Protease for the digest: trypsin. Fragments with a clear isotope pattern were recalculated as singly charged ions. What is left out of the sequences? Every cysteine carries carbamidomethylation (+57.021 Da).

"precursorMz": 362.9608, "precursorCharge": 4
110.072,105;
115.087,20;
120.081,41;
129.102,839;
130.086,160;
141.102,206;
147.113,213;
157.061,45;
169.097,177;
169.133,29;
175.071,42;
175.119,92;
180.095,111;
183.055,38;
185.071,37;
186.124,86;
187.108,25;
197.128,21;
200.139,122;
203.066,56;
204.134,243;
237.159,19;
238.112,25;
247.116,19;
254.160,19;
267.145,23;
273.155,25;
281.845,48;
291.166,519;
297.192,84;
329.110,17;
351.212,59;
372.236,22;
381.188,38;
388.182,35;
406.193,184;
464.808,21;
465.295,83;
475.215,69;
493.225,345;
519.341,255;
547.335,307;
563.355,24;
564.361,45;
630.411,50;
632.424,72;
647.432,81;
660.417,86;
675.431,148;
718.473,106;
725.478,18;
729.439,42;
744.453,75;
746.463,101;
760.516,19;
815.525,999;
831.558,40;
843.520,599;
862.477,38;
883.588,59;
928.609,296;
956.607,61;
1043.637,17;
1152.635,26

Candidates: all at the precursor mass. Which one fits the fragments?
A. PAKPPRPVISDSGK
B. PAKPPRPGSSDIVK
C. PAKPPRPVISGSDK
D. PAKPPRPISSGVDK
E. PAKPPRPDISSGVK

A, sequence PAKPPRPVISDSGK. b and y ions that find a matching peak: 14 for A, 5 for B, 12 for C, 5 for D and 5 for E.

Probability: 99%
Peak identities: 129.102 [y1-18], 130.086 [y1-17], 141.102 [a2], 147.113 [y1], 169.097 [b2], 186.124 [y2-18], 187.108 [y2-17], 204.134 [y2], 238.112 [y5-18(2+)], 247.116 [y5(2+)], 273.155 [y3-18], 281.845 [b8(3+)], 291.166 [y3], 297.192 [b3], 351.212 [int(PPR)], 388.182 [y4-18], 406.193 [y4], 475.215 [y5-18], 493.225 [y5], 547.335 [int(PPRPV)], 660.417 [int(PPRPVI)], 744.453 [b7], 815.525 [a8], 843.520 [b8], 928.609 [a9], 956.607 [b9], 1043.637 [b10], 1152.635 [y11]